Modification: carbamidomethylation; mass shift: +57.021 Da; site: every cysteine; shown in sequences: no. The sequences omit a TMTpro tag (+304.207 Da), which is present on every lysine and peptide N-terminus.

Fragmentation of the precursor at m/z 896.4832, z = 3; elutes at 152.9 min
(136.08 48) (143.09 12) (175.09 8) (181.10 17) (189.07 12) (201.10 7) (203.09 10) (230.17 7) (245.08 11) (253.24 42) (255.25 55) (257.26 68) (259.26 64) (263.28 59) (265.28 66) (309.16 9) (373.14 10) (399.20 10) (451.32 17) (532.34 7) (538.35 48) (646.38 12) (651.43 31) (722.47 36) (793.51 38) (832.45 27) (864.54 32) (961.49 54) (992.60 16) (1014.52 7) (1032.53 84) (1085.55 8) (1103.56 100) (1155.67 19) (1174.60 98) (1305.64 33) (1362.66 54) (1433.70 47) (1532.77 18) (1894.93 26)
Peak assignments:
y1 +K 451.32
y2 +S 538.35
y3 +L 651.43
y4 +A 722.47
y5 +A 793.51
y6 +A 864.54
y7 +Q 992.60
y8 +Y 1155.67
b2 +NI 532.34
b3 +N 646.38
b5 +AD 832.45
b6 +E 961.49
b7 +A 1032.53
b8 +A 1103.56
b9 +A 1174.60
b10 +M 1305.64
b11 +G 1362.66
b12 +A 1433.70
b13 +V 1532.77
b16 +YQA 1894.93
b7-H2O 1014.52
b8-H2O 1085.55
internal AM-CO 175.09
internal MG 189.07
internal AM 203.09
internal DE 245.08
imm(Y) 136.08
Possible identities:
  NINADEAAAMGAVYQAAALSK 99%
Modified residues: only the fixed ones | Precursor mass error: +1.2 ppm | Share of listed intensity explained: 68% | Bond coverage: 18 of 20 | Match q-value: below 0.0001 | Order not fixed by the main ion series: N1-I2, A4-D5

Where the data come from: Species of origin: Cricetulus griseus. Experimental condition: run type: fraction series; strain: CHO-K1 GS; material: cells; extract: tryptic peptides, high pH reversed-phase fraction; fraction: fraction 3. The protease here was trypsin. The instrument in this experiment was timsTOF Pro.